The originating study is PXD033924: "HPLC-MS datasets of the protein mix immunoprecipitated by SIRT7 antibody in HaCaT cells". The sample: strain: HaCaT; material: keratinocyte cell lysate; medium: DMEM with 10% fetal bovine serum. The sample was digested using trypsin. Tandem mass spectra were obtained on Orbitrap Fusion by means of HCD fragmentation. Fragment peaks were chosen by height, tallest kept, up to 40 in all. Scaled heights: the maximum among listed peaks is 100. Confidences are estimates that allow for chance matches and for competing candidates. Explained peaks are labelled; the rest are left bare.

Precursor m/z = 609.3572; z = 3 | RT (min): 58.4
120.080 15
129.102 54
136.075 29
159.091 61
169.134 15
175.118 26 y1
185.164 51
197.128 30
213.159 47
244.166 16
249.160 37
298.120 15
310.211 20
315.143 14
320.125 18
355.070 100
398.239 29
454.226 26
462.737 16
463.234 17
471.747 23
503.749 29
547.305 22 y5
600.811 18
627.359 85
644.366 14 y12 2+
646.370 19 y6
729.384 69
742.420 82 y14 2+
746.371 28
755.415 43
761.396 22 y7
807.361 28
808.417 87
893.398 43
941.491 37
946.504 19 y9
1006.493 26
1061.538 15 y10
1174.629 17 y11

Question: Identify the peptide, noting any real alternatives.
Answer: {"KTIPVILDGKDVVAMAR": 0.99}

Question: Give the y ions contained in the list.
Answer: y1, y5, y6, y7, y9, y10, y11, y12 and y14.

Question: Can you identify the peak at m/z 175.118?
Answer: m/z 175.118, ion y1, the last residue (R), charge 1+.

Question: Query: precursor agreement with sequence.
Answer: +0.1 ppm, based on a calculated m/z of 609.3571.

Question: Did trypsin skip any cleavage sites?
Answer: The sequence shows 2: after K1 and K10.